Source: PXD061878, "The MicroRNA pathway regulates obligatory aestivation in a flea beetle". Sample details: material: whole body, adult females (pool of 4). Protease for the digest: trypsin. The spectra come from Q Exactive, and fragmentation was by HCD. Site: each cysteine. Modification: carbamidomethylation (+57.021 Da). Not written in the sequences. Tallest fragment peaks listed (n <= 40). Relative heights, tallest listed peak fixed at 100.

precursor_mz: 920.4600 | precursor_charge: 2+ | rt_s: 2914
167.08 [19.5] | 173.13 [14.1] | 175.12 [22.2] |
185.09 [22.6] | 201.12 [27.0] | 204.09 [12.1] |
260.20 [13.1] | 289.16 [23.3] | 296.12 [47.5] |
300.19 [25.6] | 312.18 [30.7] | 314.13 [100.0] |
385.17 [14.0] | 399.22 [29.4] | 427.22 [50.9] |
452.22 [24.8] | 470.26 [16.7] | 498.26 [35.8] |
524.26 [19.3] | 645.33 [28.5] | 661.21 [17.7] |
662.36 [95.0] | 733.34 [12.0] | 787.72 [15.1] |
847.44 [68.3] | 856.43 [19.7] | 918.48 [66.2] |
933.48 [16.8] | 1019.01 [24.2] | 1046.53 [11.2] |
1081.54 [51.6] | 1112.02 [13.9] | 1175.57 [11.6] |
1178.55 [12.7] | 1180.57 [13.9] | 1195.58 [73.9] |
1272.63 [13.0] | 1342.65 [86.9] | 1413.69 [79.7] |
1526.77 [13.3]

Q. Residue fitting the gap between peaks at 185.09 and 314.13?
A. The peaks are 129.04 apart, matching glutamate (E) with residue mass 129.04.

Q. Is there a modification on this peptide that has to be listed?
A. No, there is none to report.

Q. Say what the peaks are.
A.
314.13: b3
662.36: y5
1342.65: y11
1413.69: y12
1195.58: y10
847.44: y7
918.48: y8
1081.54: y9
427.22: b4
296.12: b3-H2O
498.26: b5
399.22: a4
645.33: b6
452.22: y3
289.16: y2
185.09: b2
175.12: y1
167.08: b2-H2O
470.26: a5
1526.77: y13
1178.55: b11

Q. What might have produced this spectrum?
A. PSEIAFNYAGQPIYNR
Probability correct: 0.99

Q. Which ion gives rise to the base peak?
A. For m/z 314.13, the assignment is b3: the first 3 residues (PSE), charge 1+.

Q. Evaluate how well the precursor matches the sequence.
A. Since the calculated m/z is 920.4549, the error works out to +5.6 ppm.

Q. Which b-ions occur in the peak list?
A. b2, b3, b4, b5, b6 and b11.

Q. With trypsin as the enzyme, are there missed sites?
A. It has none.